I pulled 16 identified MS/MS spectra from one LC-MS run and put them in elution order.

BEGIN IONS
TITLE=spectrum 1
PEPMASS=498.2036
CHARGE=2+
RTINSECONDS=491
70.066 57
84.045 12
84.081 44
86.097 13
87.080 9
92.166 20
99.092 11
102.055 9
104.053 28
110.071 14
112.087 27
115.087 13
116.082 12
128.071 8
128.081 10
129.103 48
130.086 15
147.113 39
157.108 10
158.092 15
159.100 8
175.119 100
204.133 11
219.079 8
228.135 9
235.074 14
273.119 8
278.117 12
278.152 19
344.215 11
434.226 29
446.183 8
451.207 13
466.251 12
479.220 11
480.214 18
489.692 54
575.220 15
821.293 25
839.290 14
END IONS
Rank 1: RC[+57.0215]EEMDR
Confidence: strong
Alternatives: nothing close
Intensity explained: 38%
Bonds covered: 3 of 6
Source protein: V-type proton ATPase 116 kDa subunit a 1 (Atp6v0a1, Q9Z1G4)
Neutral mass: 994.393 Da
Residues the ladder does not order: R1-E3, M5-D6
What each peak is:
84.05 Imm-E-H2O
102.06 Imm-E
104.05 Imm-M
112.09 Imm-R-NH3
157.11 y1-H2O
158.09 y1-NH3
175.12 y1
273.12 y2-NH3
446.18 b3
489.69 precursor-NH3++
575.22 b4
821.29 b6

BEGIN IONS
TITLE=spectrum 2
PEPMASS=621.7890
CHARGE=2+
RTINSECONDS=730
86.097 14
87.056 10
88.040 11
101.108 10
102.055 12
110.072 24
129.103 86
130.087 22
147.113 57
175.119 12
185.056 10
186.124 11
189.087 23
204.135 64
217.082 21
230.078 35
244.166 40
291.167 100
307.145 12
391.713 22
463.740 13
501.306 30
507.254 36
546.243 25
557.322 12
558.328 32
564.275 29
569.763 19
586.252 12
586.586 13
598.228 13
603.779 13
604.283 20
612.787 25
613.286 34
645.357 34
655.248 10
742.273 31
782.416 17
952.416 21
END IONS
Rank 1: DNSGSHGSPISGK
Confidence: very strong
Alternatives: nothing close
Intensity explained: 73%
Bonds covered: 10 of 12
Source protein: Phytanoyl-CoA hydroxylase-interacting protein-like (Phyhipl, Q8BGT8)
Neutral mass: 1241.563 Da
Residues the ladder does not order: G4-S5, P9-I10
What each peak is:
86.10 Imm-L/I
87.06 Imm-N
88.04 a1
101.11 Imm-K
110.07 Imm-H
129.10 y1-H2O
130.09 y1-NH3
147.11 y1
186.12 y2-H2O
204.14 y2
230.08 b2
291.17 y3
391.71 y8++
463.74 y10++
501.31 y5
507.25 y11++
564.28 y12++
598.23 b6
612.79 precursor-H2O++
613.29 precursor-H2O++ iso1
645.36 y7
655.25 b7
742.27 b8
782.42 y8
952.42 b10

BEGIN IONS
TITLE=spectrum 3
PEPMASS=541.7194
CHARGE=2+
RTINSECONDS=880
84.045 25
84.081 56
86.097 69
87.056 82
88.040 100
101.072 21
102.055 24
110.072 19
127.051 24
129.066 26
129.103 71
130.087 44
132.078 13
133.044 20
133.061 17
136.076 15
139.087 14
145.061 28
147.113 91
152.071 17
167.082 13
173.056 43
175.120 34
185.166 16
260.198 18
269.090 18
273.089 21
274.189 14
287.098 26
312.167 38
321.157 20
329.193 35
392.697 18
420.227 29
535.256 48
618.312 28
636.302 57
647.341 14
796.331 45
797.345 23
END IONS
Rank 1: DGNC[+57.0215]TDC[+57.0215]IK
Confidence: very strong
Alternatives: nothing close
Intensity explained: 63%
Bonds covered: 7 of 8
Source protein: Mitochondrial import receptor subunit TOM34 (Tomm34, Q9CYG7)
Neutral mass: 1081.424 Da
Residues the ladder does not order: D1-G2
What each peak is:
84.08 Imm-K-NH3
86.10 Imm-L/I
87.06 Imm-N
88.04 a1
129.10 y1-H2O
130.09 y1-NH3
133.04 Imm-C(cam)
145.06 a2
147.11 y1
173.06 b2
260.20 y2
269.09 b3-H2O
287.10 b3
420.23 y3
535.26 y4
636.30 y5
796.33 y6

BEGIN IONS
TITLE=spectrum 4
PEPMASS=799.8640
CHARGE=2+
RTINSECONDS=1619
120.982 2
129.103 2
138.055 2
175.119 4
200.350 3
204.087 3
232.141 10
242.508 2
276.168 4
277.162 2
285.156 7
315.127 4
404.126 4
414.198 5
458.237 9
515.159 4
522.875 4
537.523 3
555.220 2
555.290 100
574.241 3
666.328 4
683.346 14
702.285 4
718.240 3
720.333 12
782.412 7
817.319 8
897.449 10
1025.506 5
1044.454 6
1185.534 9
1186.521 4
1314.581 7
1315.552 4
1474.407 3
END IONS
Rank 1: VGQEC[+57.0215]QDVQPPEGR
Confidence: very strong
Alternatives: nothing close
Intensity explained: 77%
Bonds covered: 10 of 13
Source protein: Pleckstrin homology domain-containing family B member 1 (Plekhb1, Q9QYE9)
Neutral mass: 1597.713 Da
Residues the ladder does not order: V1-Q3, P11-E12
What each peak is:
129.10 a2
175.12 y1
232.14 y2
285.16 b3
404.13 C[+57.0215]QD internal
414.20 b4
458.24 y4
555.29 y5
666.33 y6-NH3
683.35 y6
702.29 b6
782.41 y7
817.32 b7
897.45 y8
1025.51 y9
1044.45 b9
1185.53 y10
1314.58 y11

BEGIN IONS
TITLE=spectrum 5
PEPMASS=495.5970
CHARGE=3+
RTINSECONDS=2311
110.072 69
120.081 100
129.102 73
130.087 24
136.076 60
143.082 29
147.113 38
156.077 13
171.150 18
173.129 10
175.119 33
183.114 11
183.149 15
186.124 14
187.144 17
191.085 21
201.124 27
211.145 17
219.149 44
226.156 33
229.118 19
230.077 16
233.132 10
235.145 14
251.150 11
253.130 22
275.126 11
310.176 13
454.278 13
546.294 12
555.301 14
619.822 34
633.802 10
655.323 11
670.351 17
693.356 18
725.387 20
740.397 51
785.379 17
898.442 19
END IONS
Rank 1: VFEGSPKPEEPLR
Confidence: strong
Alternatives: nothing close
Intensity explained: 30%
Bonds covered: 5 of 12
Source protein: Neutral cholesterol ester hydrolase 1 (Nceh1, Q8BLF1)
Neutral mass: 1483.769 Da
Residues the ladder does not order: G4-K7, P8-L12
What each peak is:
120.08 Imm-F
175.12 y1
219.15 a2
546.29 y10-H2O++
555.30 y10++
619.82 y11++
693.36 y12++
740.40 y6

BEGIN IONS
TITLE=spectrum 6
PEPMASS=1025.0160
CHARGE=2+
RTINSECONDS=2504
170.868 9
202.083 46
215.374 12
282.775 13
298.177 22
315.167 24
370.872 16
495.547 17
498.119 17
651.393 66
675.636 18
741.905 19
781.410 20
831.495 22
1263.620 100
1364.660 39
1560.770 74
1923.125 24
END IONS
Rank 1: SNISSPVTPTAASSSSTTPTR
Confidence: strong
Alternatives: nothing close
Intensity explained: 54%
Bonds covered: 5 of 20
Neutral mass: 2048.017 Da
Residues the ladder does not order: S1-N2, P6-V7, P9-R21
What each peak is:
202.08 b2
298.18 PVT internal
315.17 b3
1263.62 y13
1364.66 y14
1560.77 y16

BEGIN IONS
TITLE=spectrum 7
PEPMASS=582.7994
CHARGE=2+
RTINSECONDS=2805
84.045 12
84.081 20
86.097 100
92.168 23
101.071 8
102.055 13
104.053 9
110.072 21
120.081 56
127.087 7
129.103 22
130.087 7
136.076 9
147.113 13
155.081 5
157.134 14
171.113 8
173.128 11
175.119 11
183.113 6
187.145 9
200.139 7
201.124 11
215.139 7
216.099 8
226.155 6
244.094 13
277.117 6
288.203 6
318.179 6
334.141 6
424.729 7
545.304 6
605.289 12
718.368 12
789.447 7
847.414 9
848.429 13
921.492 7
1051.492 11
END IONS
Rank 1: IGFEISENQK
Confidence: very strong
Alternatives: nothing close
Intensity explained: 68%
Bonds covered: 6 of 9
Source protein: Rho guanine nucleotide exchange factor 9 (Arhgef9, Q3UTH8)
Neutral mass: 1163.584 Da
Residues the ladder does not order: S6-Q9
What each peak is:
84.05 Imm-E-H2O
84.08 Imm-K-NH3
86.10 Imm-L/I
101.07 Imm-Q
102.06 Imm-E
120.08 Imm-F
129.10 y1-H2O
130.09 y1-NH3
147.11 y1
171.11 b2
173.13 IS-CO internal
183.11 IS-H2O internal
201.12 IS internal
216.10 EN-CO internal
244.09 EN internal
277.12 FE internal
318.18 b3
334.14 GFE internal
605.29 y5
718.37 y6
847.41 y7
1051.49 y9

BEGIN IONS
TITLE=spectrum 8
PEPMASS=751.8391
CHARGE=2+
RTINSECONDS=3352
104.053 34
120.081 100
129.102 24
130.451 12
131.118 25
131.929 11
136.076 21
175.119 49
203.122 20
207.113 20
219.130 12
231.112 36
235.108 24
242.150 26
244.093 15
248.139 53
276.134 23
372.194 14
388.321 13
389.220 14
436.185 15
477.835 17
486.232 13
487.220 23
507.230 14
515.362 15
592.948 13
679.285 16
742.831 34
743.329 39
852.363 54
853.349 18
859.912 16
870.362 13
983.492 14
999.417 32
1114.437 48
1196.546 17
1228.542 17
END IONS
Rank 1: QFLDFGSSNAC[+57.0215]EK
Confidence: very strong
Alternatives: nothing close
Intensity explained: 53%
Bonds covered: 6 of 12
Source protein: [Pyruvate dehydrogenase (acetyl-transferring)] kinase isozyme 2, mitochondrial (Pdk2, Q9JK42)
Neutral mass: 1501.664 Da
Residues the ladder does not order: Q1-F2, G6-N9, C11-K13
What each peak is:
120.08 Imm-F
129.10 y1-H2O
248.14 a2
276.13 b2
372.19 b3-NH3
389.22 b3
436.19 y3
486.23 b4-H2O
487.22 b4-NH3
507.23 y4
679.29 y12-NH3++
742.83 precursor-H2O++
743.33 precursor-NH3++
852.36 y8
999.42 y9
1114.44 y10

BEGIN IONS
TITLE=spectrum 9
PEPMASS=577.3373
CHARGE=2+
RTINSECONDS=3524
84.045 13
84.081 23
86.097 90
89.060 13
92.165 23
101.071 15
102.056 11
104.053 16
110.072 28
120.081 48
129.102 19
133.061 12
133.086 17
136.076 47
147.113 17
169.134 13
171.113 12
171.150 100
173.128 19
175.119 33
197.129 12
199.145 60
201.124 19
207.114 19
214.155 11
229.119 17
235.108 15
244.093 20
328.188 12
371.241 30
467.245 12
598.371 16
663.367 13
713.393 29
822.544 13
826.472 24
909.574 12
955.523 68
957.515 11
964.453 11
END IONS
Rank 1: VVELDNIPVR
Confidence: very strong
Alternatives: nothing close
Intensity explained: 55%
Bonds covered: 6 of 9
Source protein: Intermembrane lipid transfer protein VPS13A (Vps13a, Q5H8C4)
Neutral mass: 1152.660 Da
Residues the ladder does not order: N6-I7, P8-V9
What each peak is:
84.05 Imm-E-H2O
86.10 Imm-L/I
102.06 Imm-E
169.13 PV-CO internal
171.15 a2
175.12 y1
197.13 PV internal
199.15 b2
201.12 VE-CO internal
229.12 VE internal
328.19 b3
371.24 y3
598.37 y5
713.39 y6
826.47 y7
955.52 y8

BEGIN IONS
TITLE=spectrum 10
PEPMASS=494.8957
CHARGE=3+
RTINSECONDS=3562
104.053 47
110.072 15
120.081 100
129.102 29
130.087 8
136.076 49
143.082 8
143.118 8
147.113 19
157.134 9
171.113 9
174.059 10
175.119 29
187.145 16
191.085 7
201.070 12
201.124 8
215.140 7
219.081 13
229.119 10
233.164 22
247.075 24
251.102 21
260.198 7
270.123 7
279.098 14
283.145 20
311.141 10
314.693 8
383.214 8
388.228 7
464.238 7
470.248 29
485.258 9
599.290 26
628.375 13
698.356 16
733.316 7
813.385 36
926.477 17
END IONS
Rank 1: MDYFLDVESAHR
Confidence: very strong
Alternatives: nothing close
Intensity explained: 68%
Bonds covered: 8 of 11
Source protein: Phosphatase and actin regulator 1 (Phactr1, Q2M3X8)
Neutral mass: 1481.665 Da
Residues the ladder does not order: M1-D2, Y3-F4, A10-H11
What each peak is:
104.05 Imm-M
110.07 Imm-H
120.08 Imm-F
136.08 Imm-Y
175.12 y1
201.12 LD-CO internal
219.08 a2
229.12 LD internal
247.08 b2
251.10 DY-CO internal
279.10 DY internal
283.15 YF-CO internal
311.14 YF internal
383.21 y3
470.25 y4
599.29 y5
698.36 y6
813.39 y7
926.48 y8

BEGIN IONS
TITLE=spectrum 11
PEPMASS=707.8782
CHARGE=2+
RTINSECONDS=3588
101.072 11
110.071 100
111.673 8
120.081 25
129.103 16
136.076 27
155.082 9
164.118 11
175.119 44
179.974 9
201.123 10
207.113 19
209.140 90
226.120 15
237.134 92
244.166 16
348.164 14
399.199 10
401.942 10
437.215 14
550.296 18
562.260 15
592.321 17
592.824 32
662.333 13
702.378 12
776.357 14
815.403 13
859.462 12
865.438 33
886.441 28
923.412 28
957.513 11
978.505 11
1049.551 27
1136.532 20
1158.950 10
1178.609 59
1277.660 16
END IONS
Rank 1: HVEAIYIDIADR
Confidence: very strong
Alternatives: nothing close
Intensity explained: 58%
Bonds covered: 7 of 11
Source protein: Phosphatidylinositol transfer protein alpha isoform (Pitpna, P53810)
Neutral mass: 1413.742 Da
Residues the ladder does not order: I7-D11
What each peak is:
110.07 Imm-H
136.08 Imm-Y
175.12 y1
209.14 a2
237.13 b2
348.16 b3-H2O
437.22 b4
550.30 b5
702.38 y6
865.44 y7
1049.55 y9
1178.61 y10
1277.66 y11

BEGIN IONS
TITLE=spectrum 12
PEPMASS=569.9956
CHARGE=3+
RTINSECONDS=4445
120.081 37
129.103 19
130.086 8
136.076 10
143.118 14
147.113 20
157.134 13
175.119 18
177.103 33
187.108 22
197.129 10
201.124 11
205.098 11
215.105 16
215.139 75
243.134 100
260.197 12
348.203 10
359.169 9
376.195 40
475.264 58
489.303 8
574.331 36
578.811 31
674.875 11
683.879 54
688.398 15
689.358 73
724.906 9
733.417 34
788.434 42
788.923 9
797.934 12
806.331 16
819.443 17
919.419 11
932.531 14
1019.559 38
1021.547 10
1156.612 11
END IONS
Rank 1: IEVPLHSLMAQTQLK
Confidence: strong
Alternatives: nothing close
Intensity explained: 53%
Bonds covered: 11 of 14
Source protein: Heat shock protein 105 kDa (Hsph1, Q61699)
Neutral mass: 1706.965 Da
Residues the ladder does not order: P4-L5, A10-Q11, T12-Q13
What each peak is:
129.10 y1-H2O
130.09 y1-NH3
147.11 y1
197.13 VP internal
201.12 SL internal
215.14 a2
243.13 b2
260.20 y2
348.20 PLH internal
489.30 y4
578.81 y10++
674.88 y12-H2O++
683.88 y12++
688.40 y6
724.91 y13-NH3++
733.42 y13++
788.92 y14-H2O++
797.93 y14++
819.44 y7
932.53 y8
1019.56 y9
1156.61 y10

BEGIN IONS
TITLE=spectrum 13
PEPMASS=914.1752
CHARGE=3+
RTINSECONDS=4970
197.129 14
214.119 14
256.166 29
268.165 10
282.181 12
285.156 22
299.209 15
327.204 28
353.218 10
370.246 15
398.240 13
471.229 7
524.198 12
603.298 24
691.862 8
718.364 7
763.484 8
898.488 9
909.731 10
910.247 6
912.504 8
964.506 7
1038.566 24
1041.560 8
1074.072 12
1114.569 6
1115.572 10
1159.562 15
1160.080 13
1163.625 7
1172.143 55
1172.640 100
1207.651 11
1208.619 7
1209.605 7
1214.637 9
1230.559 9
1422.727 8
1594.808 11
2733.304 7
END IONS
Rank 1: LAAAAPVAPTAIVTAHADAIPTVEATAAR
Confidence: strong
Alternatives: nothing close
Intensity explained: 65%
Bonds covered: 8 of 28
Source protein: Protein piccolo (Pclo, Q9QYX7)
Neutral mass: 2739.504 Da
Residues the ladder does not order: L1-A3, P6-V7, P9-V13, T14-A15, H16-A17, D18-R29
What each peak is:
214.12 AAA internal
256.17 b3
268.17 APV internal
282.18 AIP internal
285.16 AAAA internal
299.21 a4
327.20 b4
370.25 a5
398.24 b5
1038.57 y21++
1074.07 y22++
1163.63 y24-NH3++
1172.14 y24++
1172.64 y24++ iso1
1207.65 y25++
1214.64 y12
1422.73 y14
1594.81 y16

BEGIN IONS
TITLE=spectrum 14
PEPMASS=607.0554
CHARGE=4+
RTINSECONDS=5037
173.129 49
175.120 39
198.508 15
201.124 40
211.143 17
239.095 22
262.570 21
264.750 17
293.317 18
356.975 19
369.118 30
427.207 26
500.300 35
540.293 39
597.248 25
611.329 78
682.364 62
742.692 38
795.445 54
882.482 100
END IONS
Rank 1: LSFTDHPTAEMEAISLAALHDR
Confidence: strong
Alternatives: nothing close
Intensity explained: 65%
Bonds covered: 8 of 21
Source protein: Phosphoribosylformylglycinamidine synthase (Pfas, Q5SUR0)
Neutral mass: 2424.192 Da
Residues the ladder does not order: L1-S2, F3-I14, H20-D21
What each peak is:
173.13 a2
175.12 y1
201.12 b2
427.21 y3
540.29 y4
611.33 y5
682.36 y6
795.45 y7
882.48 y8

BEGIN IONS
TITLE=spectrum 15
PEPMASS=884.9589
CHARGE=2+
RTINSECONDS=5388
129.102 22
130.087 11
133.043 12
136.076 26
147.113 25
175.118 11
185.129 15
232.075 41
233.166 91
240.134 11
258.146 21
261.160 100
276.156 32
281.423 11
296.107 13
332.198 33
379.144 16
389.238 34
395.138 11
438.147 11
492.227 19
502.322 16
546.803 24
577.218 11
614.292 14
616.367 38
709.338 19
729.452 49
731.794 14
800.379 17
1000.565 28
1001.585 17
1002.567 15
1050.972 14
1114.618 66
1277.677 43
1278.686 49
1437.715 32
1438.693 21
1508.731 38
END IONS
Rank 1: LFAC[+57.0215]YNDGVINLLEK
Confidence: very strong
Alternatives: nothing close
Intensity explained: 79%
Bonds covered: 11 of 14
Source protein: Clathrin coat assembly protein AP180 (Snap91, Q61548)
Neutral mass: 1767.903 Da
Residues the ladder does not order: L1-F2, D7-V9
What each peak is:
129.10 y1-H2O
130.09 y1-NH3
133.04 Imm-C(cam)
136.08 Imm-Y
147.11 y1
232.08 AC[+57.0215] internal
233.17 a2
258.15 y2-H2O
261.16 b2
276.16 y2
332.20 b3
379.14 FAC[+57.0215] internal
389.24 y3
395.14 AC[+57.0215]Y internal
438.15 C[+57.0215]YN internal
492.23 b4
502.32 y4
616.37 y5
729.45 y6
1000.57 y9
1114.62 y10
1277.68 y11
1278.69 y11 iso1
1437.72 y12
1508.73 y13

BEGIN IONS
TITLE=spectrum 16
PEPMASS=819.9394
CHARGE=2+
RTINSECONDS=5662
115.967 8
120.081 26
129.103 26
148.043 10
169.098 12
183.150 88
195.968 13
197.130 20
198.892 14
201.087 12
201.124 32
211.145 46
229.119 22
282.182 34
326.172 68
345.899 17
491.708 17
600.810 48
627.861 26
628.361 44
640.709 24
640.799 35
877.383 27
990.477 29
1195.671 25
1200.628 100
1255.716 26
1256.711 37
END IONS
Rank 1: DLPIPIITYDTYSK
Confidence: strong
Alternatives: nothing close
Intensity explained: 40%
Bonds covered: 5 of 13
Source protein: Beta-chimaerin (Chn2, Q80XD1)
Neutral mass: 1637.864 Da
Residues the ladder does not order: D1-L2, P5-I6, T8-K14
What each peak is:
129.10 y1-H2O
201.12 a2
229.12 b2
326.17 b3
600.81 y10++
877.38 y7
990.48 y8
1200.63 y10

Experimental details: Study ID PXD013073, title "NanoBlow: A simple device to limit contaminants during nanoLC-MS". The analysed material came from Mus musculus. The study tests a simple gas-curtain device (NanoBlow) that keeps contaminant ions out of the mass spectrometer inlet during nanoLC-MS. A mouse brain tryptic digest was injected repeatedly at two peptide loads to follow contaminant build-up and peptide identifications over many injections. Whole mouse brain lysed in SDC, reduced/alkylated, trypsin digested, HLB-SPE cleanup; Easy-nLC 1000 with 7 cm C18-AQ column, 12 or 120 min gradients, Q Exactive positive mode, top-15 DDA HCD. Conditions of this sample: material: brain tryptic digest; dose: 100 ng peptide injected. The protease used was trypsin. Recorded with HCD fragmentation (instrument: Q Exactive).